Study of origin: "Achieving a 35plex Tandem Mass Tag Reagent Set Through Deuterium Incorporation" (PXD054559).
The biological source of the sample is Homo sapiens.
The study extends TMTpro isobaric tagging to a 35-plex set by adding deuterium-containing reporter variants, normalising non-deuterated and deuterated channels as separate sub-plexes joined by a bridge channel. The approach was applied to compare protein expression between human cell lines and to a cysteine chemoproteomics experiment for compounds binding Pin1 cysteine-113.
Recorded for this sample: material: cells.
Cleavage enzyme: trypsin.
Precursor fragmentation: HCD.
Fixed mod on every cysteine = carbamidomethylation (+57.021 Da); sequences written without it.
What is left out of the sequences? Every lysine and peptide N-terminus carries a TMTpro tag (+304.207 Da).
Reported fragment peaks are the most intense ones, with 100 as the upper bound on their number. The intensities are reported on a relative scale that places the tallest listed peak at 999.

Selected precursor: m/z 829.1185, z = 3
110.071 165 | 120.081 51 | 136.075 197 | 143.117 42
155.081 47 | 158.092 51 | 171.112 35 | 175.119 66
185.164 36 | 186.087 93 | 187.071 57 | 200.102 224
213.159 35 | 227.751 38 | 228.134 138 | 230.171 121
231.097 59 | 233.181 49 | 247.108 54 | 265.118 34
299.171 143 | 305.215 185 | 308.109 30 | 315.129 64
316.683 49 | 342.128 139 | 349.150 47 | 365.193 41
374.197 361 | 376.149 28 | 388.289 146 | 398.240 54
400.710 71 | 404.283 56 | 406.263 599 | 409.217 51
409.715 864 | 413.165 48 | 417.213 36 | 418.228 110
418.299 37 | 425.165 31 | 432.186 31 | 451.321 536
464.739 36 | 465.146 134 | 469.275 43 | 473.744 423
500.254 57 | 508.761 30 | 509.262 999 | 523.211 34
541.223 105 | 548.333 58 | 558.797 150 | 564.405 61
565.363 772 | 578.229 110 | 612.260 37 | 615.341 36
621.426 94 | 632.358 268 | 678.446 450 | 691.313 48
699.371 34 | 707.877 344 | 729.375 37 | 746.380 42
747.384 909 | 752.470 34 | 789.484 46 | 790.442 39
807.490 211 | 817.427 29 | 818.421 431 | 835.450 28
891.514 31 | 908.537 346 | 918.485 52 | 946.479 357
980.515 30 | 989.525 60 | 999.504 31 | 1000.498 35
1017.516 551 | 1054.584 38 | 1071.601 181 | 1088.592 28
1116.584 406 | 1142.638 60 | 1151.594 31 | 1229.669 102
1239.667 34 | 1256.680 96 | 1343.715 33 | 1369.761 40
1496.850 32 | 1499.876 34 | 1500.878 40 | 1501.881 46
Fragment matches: b4 747.384, y2 565.363, b1 406.263, b7 1017.516, y1 451.321, y3 678.446, b5 818.421, b8 1116.584, b6 946.479, y5 908.537, b3 632.358, int AQ 200.102, y4 807.490, immonium Y 136.075, whole tag 305.215, y6 1071.601, int QAV 299.171, int PED 342.128, int IN 228.134, int PEDAQ 541.223, b9 1229.669, y8 1256.680, int NA 186.087, int DAQ 315.129, a7 989.525, y7 1142.638, int TE 231.097, y2-NH3 548.333, int DA 187.071, int AVIN 398.240, int YT-H2O 247.108, a6 918.485, int NA-CO 158.092, int PEDA 413.165, int NAY 349.150, y4-H2O 789.484, int AV-CO 143.117, y9 1369.761, y6-NH3 1054.584, b4-H2O 729.375, int PEDAQA 612.260, int VI-CO 185.164, int AV 171.112, int VI 213.159, b7-NH3 1000.498, int YT 265.118, b10 1343.715, y5-NH3 891.514, b7-H2O 999.504, a8 1088.592
Hits:
1) TPEDAQAVINAYTEINK, probability 0.99
Modifications: only the fixed ones | Precursor mass error: -0.8 ppm | Matched intensity: 61% | From protein: La-related protein 7 (LARP7, Q4G0J3)